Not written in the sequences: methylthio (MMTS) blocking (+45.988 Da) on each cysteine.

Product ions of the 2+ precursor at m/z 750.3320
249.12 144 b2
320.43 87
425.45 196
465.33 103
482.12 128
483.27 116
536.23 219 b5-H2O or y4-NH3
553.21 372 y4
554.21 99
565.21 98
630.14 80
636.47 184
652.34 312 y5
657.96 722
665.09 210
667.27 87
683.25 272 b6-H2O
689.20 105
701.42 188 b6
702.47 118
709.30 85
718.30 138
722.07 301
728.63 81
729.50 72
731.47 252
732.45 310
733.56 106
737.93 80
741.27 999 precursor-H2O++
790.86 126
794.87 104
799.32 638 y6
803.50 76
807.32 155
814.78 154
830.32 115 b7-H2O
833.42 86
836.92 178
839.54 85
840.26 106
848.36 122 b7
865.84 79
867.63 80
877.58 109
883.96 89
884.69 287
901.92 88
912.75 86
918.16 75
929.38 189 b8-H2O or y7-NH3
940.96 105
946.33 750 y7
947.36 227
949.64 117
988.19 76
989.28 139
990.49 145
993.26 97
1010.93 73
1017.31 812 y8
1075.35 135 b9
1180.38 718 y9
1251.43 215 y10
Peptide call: M(ox)TAYAFFVQTCR (confidence 90%)
Modified residues: oxidation on M1 | Calculated monoisotopic mass: 1498.6407 Da | Precursor mass error: +5.8 ppm | Explained intensity: 48% | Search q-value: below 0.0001 | From protein: HMG box domain-containing protein (BEMITA_LOCUS14075, A0A9P0ALQ2) | Organism: Bemisia tabaci | Measured neutral mass: 1498.649 Da | Stretches of unproven order: M1-T2, T10-R12

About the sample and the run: The material is from Bemisia tabaci. Conditions of this sample: material: whole adult insects; medium: cotton seedlings. The enzyme used for digestion was trypsin. Instrument: LTQ Orbitrap Velos. MS2 resolution: low (0.5 m/z tolerance).